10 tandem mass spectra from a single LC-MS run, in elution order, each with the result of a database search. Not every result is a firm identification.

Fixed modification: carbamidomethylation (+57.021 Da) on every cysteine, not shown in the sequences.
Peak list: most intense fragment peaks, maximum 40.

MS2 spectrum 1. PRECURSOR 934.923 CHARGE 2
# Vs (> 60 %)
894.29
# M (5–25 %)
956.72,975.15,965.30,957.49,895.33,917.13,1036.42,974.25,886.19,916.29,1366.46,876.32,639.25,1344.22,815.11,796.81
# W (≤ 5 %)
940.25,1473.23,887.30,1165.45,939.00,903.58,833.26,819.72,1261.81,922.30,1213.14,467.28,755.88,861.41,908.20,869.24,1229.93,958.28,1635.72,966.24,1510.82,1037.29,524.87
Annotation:
mz,ion
894.29,y9
975.15,b11
965.30,y10
895.33,y9+i
1036.42,y11
886.19,b10-18
1366.46,y14
639.25,y6
815.11,b9-18
1165.45,y12
833.26,b9
819.72,y18^2
755.88,y16^2
861.41,y19-18^2
1635.72,b18
966.24,y10+i
1037.29,y11+i
ID: ETGAGSSNQ[+0.9840]AAPSANFGSSK
Confidence: strong, 85%
Alternatives: ETGAGSSN[+0.9840]QAAPSANFGSSK (very weak, 15%)
The fragments leave the site open.

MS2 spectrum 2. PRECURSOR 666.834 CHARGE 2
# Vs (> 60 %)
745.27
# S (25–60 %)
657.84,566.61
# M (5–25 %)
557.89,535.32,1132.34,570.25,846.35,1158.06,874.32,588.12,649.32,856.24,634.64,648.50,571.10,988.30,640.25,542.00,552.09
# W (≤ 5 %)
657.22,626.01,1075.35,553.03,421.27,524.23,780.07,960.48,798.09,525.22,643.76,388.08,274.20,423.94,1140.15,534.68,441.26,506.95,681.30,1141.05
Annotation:
mz,ion
745.27,y6
657.84,parent-18^2
566.61,y10^2
557.89,y10-18^2
535.32,y4
1132.34,y10
570.25,b6-18
874.32,y7
588.12,b6
856.24,y7-18
988.30,y8
657.22,a7
1075.35,y9
421.27,y3
798.09,b8
274.20,y2
441.26,b5-18
ID: SLGSNT[+27.9949]PINM[+15.9949]VR
Confidence: moderate, 65%
Alternatives: SLGS[+27.9949]NTPINM[+15.9949]VR (very weak, 20%)
The fragments leave the site open.

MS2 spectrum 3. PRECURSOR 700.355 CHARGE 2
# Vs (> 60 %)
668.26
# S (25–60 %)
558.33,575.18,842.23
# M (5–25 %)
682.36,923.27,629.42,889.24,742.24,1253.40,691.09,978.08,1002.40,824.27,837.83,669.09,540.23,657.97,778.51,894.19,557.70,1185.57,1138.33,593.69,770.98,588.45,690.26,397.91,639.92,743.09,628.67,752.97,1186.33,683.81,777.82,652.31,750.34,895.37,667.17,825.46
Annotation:
mz,ion
558.33,y5
575.18,y10^2
842.23,b7
629.42,y6
889.24,y8
742.24,y7
1253.40,b11
691.09,parent-18^2
1002.40,y9
824.27,b7-18
540.23,y5-18
657.97,b5
1138.33,b10
770.98,b6
397.91,b3
639.92,b5-18
743.09,y7+i
752.97,b6-18
825.46,b7-18+i
ID: SM[+31.9898]FLM[+15.9949]LAPKADK
Confidence: strong, 85%

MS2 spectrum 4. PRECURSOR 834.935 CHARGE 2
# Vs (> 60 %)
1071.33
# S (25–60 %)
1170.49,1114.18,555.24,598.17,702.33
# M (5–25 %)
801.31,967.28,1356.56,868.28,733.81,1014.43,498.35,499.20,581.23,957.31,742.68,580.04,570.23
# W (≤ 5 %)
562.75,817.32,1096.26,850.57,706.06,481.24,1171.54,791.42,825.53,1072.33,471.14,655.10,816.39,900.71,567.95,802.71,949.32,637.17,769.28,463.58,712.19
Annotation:
mz,ion
1071.33,y11
1170.49,y12
1114.18,b11
555.24,y5
598.17,b5
702.33,y6
801.31,y7
967.28,b10
1356.56,y13
868.28,b9
733.81,y14-18^2
1014.43,y10
498.35,y4
581.23,b5-17
957.31,y9
742.68,y14^2
580.04,b5-18
570.23,a5
791.42,y15^2
1072.33,y11+i
471.14,a4
655.10,b6
949.32,b10-18
637.17,b6-18
769.28,b8
712.19,b7
ID: SPQWVGGGVVFGPT[+27.9949]PR
Confidence: strong, 85%

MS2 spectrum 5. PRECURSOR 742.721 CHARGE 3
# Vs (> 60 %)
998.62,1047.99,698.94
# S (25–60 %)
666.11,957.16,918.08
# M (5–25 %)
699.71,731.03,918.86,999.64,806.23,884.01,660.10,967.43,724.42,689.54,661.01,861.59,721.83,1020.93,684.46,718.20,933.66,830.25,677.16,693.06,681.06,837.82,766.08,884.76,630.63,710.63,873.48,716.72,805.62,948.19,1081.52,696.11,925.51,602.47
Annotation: no assignments
ID: none found

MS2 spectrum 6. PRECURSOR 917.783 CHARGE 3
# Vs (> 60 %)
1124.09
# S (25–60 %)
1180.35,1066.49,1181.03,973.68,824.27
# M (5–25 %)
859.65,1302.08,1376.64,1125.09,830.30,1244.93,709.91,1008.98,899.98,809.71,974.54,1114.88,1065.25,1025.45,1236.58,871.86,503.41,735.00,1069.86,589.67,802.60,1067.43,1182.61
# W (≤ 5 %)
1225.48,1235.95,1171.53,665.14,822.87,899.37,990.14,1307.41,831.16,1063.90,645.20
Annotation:
mz,ion
1124.09,y21^2
1180.35,y22^2
1066.49,y20^2
973.68,y18^2
824.27,y23-18^3 or b23-18^3
859.65,y16^2
1302.08,y24^2 or b24^2
830.30,y23^3 or b23^3
1244.93,y23^2 or b23^2
709.91,y13^2
1008.98,y19^2
899.98,y17-18^2
809.71,y15^2
1171.53,y22-18^2
ID: FDQLDDAEVVSLLQGMNVKEGKADE selected as M+1
Confidence: strong, 90%

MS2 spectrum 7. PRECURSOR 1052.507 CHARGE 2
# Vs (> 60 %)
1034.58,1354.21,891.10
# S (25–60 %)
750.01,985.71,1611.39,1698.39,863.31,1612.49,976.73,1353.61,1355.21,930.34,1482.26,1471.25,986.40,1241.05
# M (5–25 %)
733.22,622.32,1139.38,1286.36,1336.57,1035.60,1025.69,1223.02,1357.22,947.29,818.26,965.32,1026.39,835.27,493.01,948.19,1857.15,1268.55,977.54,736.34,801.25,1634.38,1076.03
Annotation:
mz,ion
1354.21,b12
750.01,y7
985.71,b18^2
1611.39,b14
1698.39,b15
863.31,y8
1612.49,b14+i
1355.21,b12+i
1471.25,y13
1139.38,y10
1286.36,y11
1357.22,y12
947.29,b9-18
818.26,b8
965.32,b9
493.01,y5
736.34,y13^2
801.25,b8-17
1634.38,y14
ID: AATILYNAFEM[+15.9949]IKESTGND
Confidence: very strong, 99%

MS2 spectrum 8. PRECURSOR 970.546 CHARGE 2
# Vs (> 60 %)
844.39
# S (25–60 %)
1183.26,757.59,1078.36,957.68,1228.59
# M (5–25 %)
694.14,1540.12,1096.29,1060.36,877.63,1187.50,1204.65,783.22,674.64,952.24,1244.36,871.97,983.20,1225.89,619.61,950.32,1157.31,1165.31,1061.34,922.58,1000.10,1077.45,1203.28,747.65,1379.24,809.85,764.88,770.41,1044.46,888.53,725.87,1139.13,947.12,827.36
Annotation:
mz,ion
844.39,y8
1183.26,b12
757.59,y7
957.68,y9
1228.59,y12
694.14,b7-18
1096.29,b11
783.22,b8
983.20,b10
1157.31,y11
770.41,y15^2
1044.46,y10
ID: SSILPTIALSISPLADS[+27.9949]AR
Confidence: very weak, 35%

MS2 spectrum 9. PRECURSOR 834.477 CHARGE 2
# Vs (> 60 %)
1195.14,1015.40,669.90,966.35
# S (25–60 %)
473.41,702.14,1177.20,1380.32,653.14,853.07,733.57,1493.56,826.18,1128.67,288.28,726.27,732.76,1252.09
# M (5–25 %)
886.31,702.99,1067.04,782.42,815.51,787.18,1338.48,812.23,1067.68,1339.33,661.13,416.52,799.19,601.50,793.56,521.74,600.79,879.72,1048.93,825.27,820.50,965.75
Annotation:
mz,ion
1015.40,y9
669.90,y12^2
966.35,b9
702.14,y6
1380.32,b13
653.14,b6
853.07,b8
1493.56,b14
826.18,parent-17^2
1128.67,y10
288.28,y2
726.27,y13^2
886.31,y8
702.99,y6+i
782.42,b7
815.51,y7
1338.48,y12
1339.33,y12+i
825.27,parent-18^2
ID: SQ[+0.9840]LPLIEAITQGQLR
Confidence: very strong, 98%

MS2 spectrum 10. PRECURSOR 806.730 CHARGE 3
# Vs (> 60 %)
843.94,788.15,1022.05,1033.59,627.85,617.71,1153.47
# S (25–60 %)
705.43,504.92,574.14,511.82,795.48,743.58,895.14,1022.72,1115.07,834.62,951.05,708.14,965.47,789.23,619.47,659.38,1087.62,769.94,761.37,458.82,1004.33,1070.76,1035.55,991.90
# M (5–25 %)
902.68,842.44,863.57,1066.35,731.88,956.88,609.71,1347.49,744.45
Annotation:
mz,ion
1033.59,b21-18^2
1153.47,y11
504.92,y5
511.82,y10^2
895.14,y18^2
951.05,y19^2
965.47,y9
769.94,b16^2
1004.33,y10-18
1070.76,b22^2
1066.35,y21^2
956.88,b19^2
ID: ADVQTIAM[+15.9949]GMAASMGSFLLTAGEK selected as M+2
Confidence: weak, 50%
Alternatives: ADVQTIAMGM[+15.9949]AASMGSFLLTAGEK selected as M+2 (very weak, 25%); ADVQ[+0.9840]TIAM[+15.9949]GMAASMGSFLLTAGEK selected as M+1 (very weak, 15%)

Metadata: The analysed material came from Trichococcus patagoniensis. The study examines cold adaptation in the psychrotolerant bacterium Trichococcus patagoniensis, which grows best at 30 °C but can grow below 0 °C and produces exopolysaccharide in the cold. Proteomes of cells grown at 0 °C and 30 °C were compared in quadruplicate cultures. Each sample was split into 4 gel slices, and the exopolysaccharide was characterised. Experimental condition: strain: DSM 18806T; material: cells; treatment: growth at 0 °C; extract: French press lysate, in-gel tryptic digest; fraction: gel slice d. Peptides were generated by digestion with trypsin. Instrument: LTQ Orbitrap, CID. Expect fragment mass errors of up to 0.5 m/z.